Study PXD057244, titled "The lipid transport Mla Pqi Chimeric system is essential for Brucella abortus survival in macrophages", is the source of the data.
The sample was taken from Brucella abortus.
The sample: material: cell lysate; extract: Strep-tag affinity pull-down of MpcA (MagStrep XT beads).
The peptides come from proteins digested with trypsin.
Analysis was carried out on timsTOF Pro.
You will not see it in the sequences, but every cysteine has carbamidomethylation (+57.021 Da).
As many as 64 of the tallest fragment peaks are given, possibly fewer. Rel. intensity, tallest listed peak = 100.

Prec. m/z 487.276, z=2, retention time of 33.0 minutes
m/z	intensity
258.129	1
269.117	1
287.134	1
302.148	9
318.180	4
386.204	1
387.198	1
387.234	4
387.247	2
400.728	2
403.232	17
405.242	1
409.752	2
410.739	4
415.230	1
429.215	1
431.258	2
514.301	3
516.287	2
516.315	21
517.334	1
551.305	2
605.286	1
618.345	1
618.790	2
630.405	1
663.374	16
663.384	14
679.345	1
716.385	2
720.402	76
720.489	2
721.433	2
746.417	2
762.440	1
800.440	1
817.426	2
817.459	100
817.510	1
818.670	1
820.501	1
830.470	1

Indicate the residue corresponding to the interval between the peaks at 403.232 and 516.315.
Difference 113.083, in line with leucine or isoleucine (L/I) (residue mass 113.084).

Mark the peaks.
403.232 → y3 +VER
516.315 → y4 +I
663.384 → y5 +F
720.402 → y6 +G
817.459 → y7 +P
287.134 → y2-NH3
386.204 → y3-NH3
302.148 → int PGF
318.180 → int GFI
514.301 → int PGFIV

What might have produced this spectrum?
GVPGFIVER (almost certain, 99%)

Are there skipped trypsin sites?
No missed cleavages.

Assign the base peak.
m/z 817.459, ion y7, the last 7 residues (PGFIVER), charge 1+.

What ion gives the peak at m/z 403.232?
The signal at m/z 403.232 corresponds to y3, namely the last 3 residues (VER), charge 1+.

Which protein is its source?
Catalase (katA, P0A327), residues 450 to 458.